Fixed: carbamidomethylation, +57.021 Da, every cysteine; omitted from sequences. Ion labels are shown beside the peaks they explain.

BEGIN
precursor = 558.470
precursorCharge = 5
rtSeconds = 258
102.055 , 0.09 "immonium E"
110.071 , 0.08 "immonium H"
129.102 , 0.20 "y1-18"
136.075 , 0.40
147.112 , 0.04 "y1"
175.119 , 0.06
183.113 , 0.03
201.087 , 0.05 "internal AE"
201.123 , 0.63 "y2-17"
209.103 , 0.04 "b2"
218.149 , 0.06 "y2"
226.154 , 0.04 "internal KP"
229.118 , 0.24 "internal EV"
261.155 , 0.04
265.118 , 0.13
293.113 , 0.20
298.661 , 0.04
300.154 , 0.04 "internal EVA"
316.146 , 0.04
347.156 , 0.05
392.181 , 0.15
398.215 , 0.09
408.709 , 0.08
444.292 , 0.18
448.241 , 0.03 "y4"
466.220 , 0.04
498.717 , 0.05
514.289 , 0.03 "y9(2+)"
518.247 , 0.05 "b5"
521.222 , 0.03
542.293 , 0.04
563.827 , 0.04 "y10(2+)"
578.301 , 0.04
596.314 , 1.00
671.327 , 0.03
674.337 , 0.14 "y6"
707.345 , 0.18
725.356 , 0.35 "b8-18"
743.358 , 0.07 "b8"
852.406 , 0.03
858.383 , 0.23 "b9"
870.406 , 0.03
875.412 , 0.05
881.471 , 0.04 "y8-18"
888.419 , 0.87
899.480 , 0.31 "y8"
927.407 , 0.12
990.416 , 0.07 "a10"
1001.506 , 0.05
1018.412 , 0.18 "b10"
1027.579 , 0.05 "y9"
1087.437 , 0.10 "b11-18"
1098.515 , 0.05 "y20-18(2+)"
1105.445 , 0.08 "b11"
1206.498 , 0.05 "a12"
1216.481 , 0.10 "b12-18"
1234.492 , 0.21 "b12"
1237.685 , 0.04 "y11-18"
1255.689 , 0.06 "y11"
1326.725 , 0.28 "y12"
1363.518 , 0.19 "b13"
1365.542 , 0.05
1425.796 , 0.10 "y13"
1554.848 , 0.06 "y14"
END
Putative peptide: HAATHGPADCSEEVAEVKPKPETEAK
Match confidence: almost certain
PTMs: only the fixed ones | Formula: C117H186N34O43S | Calculated monoisotopic mass: 2787.3134 Da | Intensity explained: 52% | Bond coverage: 17 of 25 | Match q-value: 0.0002 | Precursor neutral mass: 2787.314 Da

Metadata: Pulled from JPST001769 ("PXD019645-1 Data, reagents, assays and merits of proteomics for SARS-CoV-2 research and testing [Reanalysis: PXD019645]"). The data also served to build spectral libraries for DIA and PRM assays of SARS-CoV-2 proteins. Cell line proteomes, likely fractionated for deep coverage and in part stable isotope labelled; LC-MS/MS on Orbitrap Fusion Lumos; reprocessed with MaxQuant. Peptides were generated by digestion with trypsin. MS/MS acquired on Orbitrap Fusion Lumos.